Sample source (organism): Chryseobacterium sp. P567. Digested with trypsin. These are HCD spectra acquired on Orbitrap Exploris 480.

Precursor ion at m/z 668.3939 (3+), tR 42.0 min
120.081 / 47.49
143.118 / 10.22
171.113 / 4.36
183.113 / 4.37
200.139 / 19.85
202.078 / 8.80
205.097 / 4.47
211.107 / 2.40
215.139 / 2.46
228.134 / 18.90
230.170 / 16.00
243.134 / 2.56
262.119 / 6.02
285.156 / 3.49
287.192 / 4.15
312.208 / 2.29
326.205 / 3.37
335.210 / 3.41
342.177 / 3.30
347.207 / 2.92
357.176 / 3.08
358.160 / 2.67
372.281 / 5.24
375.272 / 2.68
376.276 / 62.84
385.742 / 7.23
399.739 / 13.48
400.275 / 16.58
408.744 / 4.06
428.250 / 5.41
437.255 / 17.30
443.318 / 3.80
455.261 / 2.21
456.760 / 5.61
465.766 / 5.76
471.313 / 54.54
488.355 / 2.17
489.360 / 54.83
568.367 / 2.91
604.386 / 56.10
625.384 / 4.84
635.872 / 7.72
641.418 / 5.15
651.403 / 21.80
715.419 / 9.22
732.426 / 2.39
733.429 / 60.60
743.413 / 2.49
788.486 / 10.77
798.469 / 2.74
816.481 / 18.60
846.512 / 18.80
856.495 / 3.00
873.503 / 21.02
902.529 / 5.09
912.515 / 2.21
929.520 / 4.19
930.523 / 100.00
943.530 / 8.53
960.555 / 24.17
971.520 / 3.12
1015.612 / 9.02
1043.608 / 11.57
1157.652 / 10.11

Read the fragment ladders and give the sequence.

Precursor at m/z 668.3939 and 3+, hence neutral mass 2002.160 Da.

y series read C-terminus first; origin at water plus a proton (19.018):
y1 376.276: +357.258 = K(+229.16)
y2 489.360: +113.084 = L/I
y3 604.386: +115.026 = D
y4 733.429: +129.043 = E
y5 846.512: +113.083 = L/I
y6 960.555: +114.043 = N
From the end of the y ladder to the whole peptide (MH+): 1042.61 = an unread stretch

b ions in order from the N-terminus, measured from a proton (1.007):
b1 287.192: +286.185 = G with the terminal +229.16
b2 400.275: +113.083 = L/I
b3 471.313: +71.038 = A
b4 568.367: +97.054 = P
b6 816.481: +248.114 = a gap, perhaps F + T
b7 873.503: +57.022 = G
b8 930.523: +57.020 = G
b9 1043.608: +113.085 = L/I
b10 1157.652: +114.044 = N

So far the sequence reads [TMT6plex]-GLAP[gap 248.114]GGLNLEDLK[TMT6plex], with masses in place of the unread parts. L is written for L/I.

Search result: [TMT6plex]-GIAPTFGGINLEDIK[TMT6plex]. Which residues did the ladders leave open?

248.114 = TF (calculated 248.116)
The peptide's calculated mass is 2002.150 Da.

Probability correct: 90%
Peak identities: y1 at 376.276 | y2 at 489.360 | y3 at 604.386 | y4 at 733.429 | y5 at 846.512 | y6 at 960.555 | b1 at 287.192 | b2 at 400.275 | b3 at 471.313 | b4 at 568.367 | b6 at 816.481 | b7 at 873.503 | b8 at 930.523 | b9 at 1043.608 | b10 at 1157.652 | y4-H2O at 715.419 | y6-NH3 at 943.530 | b5-H2O at 651.403 | b6-H2O at 798.469 | b8-H2O at 912.515 | a2 at 372.281 | a3 at 443.318 | a6 at 788.486 | a8 at 902.529 | a9 at 1015.612 | GI-CO internal at 143.118 | GI internal at 171.113 | IN-CO internal at 200.139 | FG internal at 205.097 | LE-CO internal at 215.139 | IN internal at 228.134 | LE internal at 243.134 | FGG internal at 262.119 | GIN internal at 285.156 | GGIN internal at 342.177 | NLE internal at 357.176 | LED internal at 358.160 | imm F at 120.081 | whole tag at 230.170